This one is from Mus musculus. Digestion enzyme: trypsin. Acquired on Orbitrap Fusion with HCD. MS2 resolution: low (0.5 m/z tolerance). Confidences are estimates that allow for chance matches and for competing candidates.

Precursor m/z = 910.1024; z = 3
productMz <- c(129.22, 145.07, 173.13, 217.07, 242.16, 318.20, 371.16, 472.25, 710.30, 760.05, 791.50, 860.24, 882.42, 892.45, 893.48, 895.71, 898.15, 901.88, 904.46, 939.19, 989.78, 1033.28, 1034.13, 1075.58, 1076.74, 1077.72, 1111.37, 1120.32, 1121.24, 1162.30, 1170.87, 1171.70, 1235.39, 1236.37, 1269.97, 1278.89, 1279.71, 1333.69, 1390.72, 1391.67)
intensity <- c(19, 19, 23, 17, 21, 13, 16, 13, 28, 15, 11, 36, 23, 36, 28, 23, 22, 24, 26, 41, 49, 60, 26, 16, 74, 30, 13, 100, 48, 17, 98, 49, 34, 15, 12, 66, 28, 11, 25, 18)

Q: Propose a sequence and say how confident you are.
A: ATSETSSSTSASLKGPTSQESQLNAMK [99%]

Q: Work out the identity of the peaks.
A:
y22^2 1120.32
y23^2 1170.87
y21^2 1076.74
y25^2 1278.89
y20^2 1033.28
y19^2 989.78
y18^2 939.19
y16^2 860.24
y24^2 1235.39
precursor-H2O^3 904.46
y13 1390.72
y17^2 895.71
b2 173.13
b3-H2O 242.16
a2 145.07
y1-H2O 129.22
y13+i 1391.67
b4-H2O 371.16
y14^2 760.05
b5-H2O 472.25
y7 791.50
y12 1333.69

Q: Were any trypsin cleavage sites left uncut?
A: The chain stayed uncut after K14, which makes 1.

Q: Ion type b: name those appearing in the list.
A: b2.

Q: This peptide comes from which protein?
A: Integrator complex subunit 12 (Ints12, Q9D168), residues 419 to 445.

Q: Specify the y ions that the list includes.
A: y7, y12, y13, y14, y16, y17, y18, y19, y20, y21, y22, y23, y24 and y25.